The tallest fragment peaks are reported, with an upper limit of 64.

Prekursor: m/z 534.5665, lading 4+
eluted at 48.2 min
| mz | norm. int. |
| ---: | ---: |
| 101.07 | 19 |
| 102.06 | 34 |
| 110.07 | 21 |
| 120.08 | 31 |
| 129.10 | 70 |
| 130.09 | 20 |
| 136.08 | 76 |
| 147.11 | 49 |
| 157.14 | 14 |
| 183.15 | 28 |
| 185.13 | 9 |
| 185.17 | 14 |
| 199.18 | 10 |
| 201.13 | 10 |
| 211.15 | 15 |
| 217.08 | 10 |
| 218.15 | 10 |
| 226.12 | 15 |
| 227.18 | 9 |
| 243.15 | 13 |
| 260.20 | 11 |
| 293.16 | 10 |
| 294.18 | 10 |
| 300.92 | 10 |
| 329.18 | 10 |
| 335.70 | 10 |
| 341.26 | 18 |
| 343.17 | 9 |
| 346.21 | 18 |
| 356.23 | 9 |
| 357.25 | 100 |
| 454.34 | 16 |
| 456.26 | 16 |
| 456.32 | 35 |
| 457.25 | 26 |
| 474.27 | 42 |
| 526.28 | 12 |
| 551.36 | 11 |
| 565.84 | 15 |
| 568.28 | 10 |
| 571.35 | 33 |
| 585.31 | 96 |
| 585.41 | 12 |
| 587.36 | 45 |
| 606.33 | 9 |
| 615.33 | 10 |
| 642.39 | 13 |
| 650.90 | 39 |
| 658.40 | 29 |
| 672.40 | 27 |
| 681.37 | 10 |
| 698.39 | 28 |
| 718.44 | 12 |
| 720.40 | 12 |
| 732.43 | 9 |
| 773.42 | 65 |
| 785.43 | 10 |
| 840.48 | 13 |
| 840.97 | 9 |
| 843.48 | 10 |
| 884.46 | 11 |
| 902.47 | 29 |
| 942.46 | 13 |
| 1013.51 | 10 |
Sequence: KLVLNQPIHSLGYTDVPLK
How sure: 0.99
Modified residues: none
Monoisotopic mass: 2134.2150 Da
Mass error: +10.2 ppm
Matched intensity: 43%
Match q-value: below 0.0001
Precursor neutral mass: 2134.237 Da
Order not fixed by the main ion series: K1-V3, N5-Q6, P7-S10, L11-G12
Annotated peaks:
101.07: imm Q
110.07: imm H
129.10: y1-H2O
130.09: y1-NH3
136.08: imm Y
147.11: y1
260.20: y2
341.26: b3
357.25: y3
454.34: b4
456.32: y4
551.36: b5-NH3
565.84: b10 2+
571.35: y5
606.33: y11-H2O 2+
642.39: b12-NH3 2+
650.90: b12 2+
672.40: y6
720.40: y13 2+
732.43: b13 2+
840.48: b15 2+
Looks chimeric with: NKLNDLEDALQQAK (3+), giving y2 218.15, b2 243.15, y3 346.21, b3 356.23, y4 474.27, b5 585.31, y5 587.36, y6 658.40, b6 698.39, y7 773.42, y8 902.47, b8 942.46

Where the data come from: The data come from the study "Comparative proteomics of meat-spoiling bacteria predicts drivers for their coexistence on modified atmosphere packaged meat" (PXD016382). Proteolytic enzyme: trypsin. Fragmentation by HCD; spectra measured on Q Exactive HF-X.